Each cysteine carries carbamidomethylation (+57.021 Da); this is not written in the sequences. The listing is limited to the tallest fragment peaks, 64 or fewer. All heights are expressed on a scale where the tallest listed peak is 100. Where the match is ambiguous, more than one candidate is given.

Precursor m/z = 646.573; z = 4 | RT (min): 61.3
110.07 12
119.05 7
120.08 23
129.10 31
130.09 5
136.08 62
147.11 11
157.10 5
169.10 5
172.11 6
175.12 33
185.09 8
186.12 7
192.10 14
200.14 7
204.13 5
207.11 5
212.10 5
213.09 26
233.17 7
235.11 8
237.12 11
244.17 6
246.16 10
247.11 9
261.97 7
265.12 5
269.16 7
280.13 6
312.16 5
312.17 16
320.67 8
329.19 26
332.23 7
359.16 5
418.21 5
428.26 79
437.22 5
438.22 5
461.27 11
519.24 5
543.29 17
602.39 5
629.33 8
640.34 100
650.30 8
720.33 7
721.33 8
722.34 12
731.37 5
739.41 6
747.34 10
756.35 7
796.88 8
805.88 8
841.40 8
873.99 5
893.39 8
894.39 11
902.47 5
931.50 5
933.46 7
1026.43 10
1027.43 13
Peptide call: KTHIQDNHDGTYTVAYVPDVPGR - 0.90
Modifications: none | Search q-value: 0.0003 | Organism: Mus musculus | Residues whose order the peaks leave open: K1-T13, P21-G22
Peak assignments: Imm-H at 110.07, Imm-Y at 136.08, y1 at 175.12, PD-CO internal at 185.09, AY-CO internal at 207.11, PD internal at 213.09, AY internal at 235.11, TY-CO internal at 237.12, TY-H2O internal at 247.11, TY internal at 265.12, VPD internal at 312.16, y3-NH3 at 312.17, y6++ at 320.67, y3 at 329.19, y4 at 428.26, y5 at 543.29, y6 at 640.34, y7 at 739.41, b13-H2O++ at 747.34, b13++ at 756.35, b14-H2O++ at 796.88, b14++ at 805.88, b15++ at 841.40, y8 at 902.47

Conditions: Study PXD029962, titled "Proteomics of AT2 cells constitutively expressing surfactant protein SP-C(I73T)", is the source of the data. Material from Mus musculus was analysed. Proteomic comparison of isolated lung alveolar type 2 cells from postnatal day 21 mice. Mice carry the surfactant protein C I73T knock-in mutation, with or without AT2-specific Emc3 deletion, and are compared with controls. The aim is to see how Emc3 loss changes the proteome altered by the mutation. Conditions of this sample: strain: C57BL/6J; material: isolated lung alveolar type 2 cells; genotype: Sftpc I73T knock-in (I73T/CreERT). Proteins were cut into peptides with trypsin. Mass spectrometer: Q Exactive HF. Fragmentation method: HCD.